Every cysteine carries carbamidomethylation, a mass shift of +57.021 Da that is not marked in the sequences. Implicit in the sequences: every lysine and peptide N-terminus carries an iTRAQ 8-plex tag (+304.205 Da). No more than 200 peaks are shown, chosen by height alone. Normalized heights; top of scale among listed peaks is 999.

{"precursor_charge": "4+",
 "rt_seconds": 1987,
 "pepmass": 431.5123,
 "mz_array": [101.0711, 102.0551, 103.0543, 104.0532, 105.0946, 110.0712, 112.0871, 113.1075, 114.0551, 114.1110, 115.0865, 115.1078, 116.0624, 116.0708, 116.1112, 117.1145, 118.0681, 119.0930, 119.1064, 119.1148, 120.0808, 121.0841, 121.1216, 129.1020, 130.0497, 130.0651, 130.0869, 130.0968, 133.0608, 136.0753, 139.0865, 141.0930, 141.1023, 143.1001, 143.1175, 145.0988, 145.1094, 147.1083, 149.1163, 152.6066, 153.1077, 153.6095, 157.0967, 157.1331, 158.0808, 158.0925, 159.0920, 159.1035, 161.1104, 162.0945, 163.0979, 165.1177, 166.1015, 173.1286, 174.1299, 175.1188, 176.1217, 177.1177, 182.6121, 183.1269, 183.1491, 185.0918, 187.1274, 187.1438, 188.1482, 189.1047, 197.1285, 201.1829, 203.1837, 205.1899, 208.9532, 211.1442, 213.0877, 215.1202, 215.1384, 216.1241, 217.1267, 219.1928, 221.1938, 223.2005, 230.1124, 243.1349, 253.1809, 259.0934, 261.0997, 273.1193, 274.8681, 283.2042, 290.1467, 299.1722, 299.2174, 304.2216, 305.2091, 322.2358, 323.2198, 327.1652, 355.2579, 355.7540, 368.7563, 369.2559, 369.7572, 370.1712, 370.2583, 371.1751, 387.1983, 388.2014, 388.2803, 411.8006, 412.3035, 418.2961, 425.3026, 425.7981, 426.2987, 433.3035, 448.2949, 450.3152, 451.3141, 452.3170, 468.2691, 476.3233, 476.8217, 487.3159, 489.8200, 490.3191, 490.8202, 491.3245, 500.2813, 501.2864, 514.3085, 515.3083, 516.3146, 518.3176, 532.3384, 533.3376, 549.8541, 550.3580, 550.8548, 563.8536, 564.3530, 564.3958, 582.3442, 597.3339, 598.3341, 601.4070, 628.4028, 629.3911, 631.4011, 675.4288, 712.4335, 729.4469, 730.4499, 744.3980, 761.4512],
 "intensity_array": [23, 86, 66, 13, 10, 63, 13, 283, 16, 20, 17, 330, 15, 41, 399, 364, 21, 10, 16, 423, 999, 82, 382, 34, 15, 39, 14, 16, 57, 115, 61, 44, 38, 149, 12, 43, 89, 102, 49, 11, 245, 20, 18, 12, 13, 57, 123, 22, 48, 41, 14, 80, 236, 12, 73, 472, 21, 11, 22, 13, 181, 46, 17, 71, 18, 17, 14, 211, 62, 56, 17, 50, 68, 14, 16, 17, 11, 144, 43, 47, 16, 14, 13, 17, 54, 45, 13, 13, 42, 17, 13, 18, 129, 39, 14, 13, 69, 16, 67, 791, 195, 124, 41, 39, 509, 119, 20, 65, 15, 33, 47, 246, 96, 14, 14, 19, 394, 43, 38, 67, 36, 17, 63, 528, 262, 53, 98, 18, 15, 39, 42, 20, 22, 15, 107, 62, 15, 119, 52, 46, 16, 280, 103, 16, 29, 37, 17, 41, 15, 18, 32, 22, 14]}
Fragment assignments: 175.1188 y1 +R, 290.1467 y2 +D, 387.1983 y3 +P, 500.2813 y4 +L, 597.3339 y5 +P, 299.1722 y5 2+, 744.3980 y6 +F, 369.2559 b1 2+ +K, 425.7981 b2 2+ +I, 490.3191 b3 2+ +E, 563.8536 b4 2+ +F, 158.0925 y1-NH3, 273.1193 y2-NH3, 370.1712 y3-NH3, 183.1491 PL-CO internal, 185.0918 PD-CO internal, 211.1442 PL internal, 213.0877 PD internal, 215.1384 IE-CO internal, 243.1349 IE internal, 102.0551 immonium E, 112.0871 immonium R-NH3, 305.2091 whole tag, 113.1075 tag reporter, 114.1110 tag reporter, 115.1078 tag reporter, 116.1112 tag reporter, 117.1145 tag reporter, 119.1064 tag reporter, 119.1148 tag reporter, 121.1216 tag reporter, 176.1217 y1 13C, 369.7572 b1 2+ 13C, 370.2583 b1 2+ 13C2, 371.1751 y3-NH3 13C, 388.2014 y3 13C, 426.2987 b2 2+ 13C, 490.8202 b3 2+ 13C, 491.3245 b3 2+ 13C2, 501.2864 y4 13C, 564.3530 b4 2+ 13C, 598.3341 y5 13C
Candidate: KIEFPLPDR (near certain)
PTMs: only the fixed ones
Molecular formula: C66[13C]14H131N19[15N]2O20
Theoretical neutral mass: 1722.0290 Da
Precursor error: -5.1 ppm
Cleavages seen: 8 of 8

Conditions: Proteolytic enzyme: trypsin. MS instrument: Q Exactive.